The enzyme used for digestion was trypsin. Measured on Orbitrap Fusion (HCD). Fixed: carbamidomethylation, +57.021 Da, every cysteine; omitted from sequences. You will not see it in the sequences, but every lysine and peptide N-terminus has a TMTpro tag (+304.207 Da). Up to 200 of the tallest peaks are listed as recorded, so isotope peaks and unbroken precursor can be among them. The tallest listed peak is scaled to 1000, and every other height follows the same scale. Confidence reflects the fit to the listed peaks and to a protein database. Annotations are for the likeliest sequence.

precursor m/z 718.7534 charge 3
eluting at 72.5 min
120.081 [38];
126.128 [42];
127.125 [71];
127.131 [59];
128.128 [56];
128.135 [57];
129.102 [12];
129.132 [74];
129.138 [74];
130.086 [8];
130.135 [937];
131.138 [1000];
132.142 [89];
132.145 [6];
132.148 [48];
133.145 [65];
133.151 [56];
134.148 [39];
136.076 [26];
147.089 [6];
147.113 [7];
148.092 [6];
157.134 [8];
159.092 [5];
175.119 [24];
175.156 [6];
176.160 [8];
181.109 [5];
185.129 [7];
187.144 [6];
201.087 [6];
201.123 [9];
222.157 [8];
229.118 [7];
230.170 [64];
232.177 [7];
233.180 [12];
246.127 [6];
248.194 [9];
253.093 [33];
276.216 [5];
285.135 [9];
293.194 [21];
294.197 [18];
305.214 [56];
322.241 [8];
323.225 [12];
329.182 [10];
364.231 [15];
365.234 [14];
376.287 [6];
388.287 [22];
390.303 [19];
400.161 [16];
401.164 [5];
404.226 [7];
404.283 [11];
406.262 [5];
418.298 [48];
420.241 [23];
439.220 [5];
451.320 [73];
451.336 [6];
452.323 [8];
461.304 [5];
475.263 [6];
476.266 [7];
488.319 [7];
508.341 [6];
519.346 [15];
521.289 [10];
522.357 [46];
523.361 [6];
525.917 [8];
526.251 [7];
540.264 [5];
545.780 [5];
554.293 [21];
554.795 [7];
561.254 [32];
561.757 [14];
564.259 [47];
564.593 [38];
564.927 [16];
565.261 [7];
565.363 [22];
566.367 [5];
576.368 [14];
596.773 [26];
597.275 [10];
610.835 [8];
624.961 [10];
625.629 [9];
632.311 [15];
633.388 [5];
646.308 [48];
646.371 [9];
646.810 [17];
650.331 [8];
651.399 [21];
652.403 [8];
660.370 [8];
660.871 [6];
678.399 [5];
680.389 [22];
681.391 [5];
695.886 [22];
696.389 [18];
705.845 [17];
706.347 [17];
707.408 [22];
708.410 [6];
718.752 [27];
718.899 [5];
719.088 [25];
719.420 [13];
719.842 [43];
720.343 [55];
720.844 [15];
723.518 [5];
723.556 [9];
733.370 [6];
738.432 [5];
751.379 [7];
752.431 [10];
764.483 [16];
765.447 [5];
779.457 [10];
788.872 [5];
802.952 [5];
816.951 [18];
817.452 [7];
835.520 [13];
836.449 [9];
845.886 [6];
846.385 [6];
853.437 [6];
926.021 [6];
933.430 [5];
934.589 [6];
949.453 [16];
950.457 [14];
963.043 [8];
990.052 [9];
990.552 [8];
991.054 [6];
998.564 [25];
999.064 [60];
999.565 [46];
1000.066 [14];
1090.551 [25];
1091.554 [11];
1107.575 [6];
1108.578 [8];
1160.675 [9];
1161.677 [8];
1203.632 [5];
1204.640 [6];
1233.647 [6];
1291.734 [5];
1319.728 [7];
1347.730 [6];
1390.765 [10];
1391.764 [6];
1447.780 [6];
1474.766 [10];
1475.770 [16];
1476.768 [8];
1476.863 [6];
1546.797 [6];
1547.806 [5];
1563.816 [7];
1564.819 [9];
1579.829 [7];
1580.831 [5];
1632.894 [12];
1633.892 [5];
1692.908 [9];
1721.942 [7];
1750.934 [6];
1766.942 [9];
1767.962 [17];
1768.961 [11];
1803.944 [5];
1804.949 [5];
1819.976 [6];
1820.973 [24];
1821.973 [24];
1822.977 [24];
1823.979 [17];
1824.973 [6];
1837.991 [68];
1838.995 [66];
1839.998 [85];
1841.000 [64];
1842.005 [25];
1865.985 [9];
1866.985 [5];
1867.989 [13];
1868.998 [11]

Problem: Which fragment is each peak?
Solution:
451.320,y1 +K
522.357,y2 +A
651.399,y3 +E
764.483,y4 +I
835.520,y5 +A
934.589,y6 +V
418.298,b1 +L
519.346,b2 +T
576.368,b3 +G
707.408,b4 +M
836.449,b5 +E
1107.575,b7 +RD
554.293,b7²⁺
610.835,b8²⁺ +L
1319.728,b9 +V
660.370,b9²⁺
1390.765,b10 +A
695.886,b10²⁺
752.431,b11²⁺ +I
1632.894,b12 +E
816.951,b12²⁺
633.388,y3-H2O
1090.551,b7-NH3
545.780,b7-NH3²⁺
1203.632,b8-NH3
390.303,a1
1291.734,a9
718.752,parent³⁺
305.214,tag ion
126.128,reporter ion
127.125,reporter ion
127.131,reporter ion
128.128,reporter ion
128.135,reporter ion
129.132,reporter ion
129.138,reporter ion
130.135,reporter ion
131.138,reporter ion
132.142,reporter ion
132.145,reporter ion
132.148,reporter ion
133.145,reporter ion
133.151,reporter ion
134.148,reporter ion
452.323,y1 isotope
523.361,y2 isotope
554.795,b7²⁺ isotope
652.403,y3 isotope
660.871,b9²⁺ isotope
696.389,b10²⁺ isotope
708.410,b4 isotope
719.088,parent³⁺ isotope
719.420,parent³⁺ 2nd isotope
817.452,b12²⁺ isotope
1091.554,b7-NH3 isotope
1204.640,b8-NH3 isotope
1391.764,b10 isotope
1633.892,b12 isotope

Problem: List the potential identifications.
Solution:
- LTGMERDLVAIEAK (almost certain, 99%)

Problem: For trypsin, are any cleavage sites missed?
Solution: Yes; the enzyme missed 1, after R6.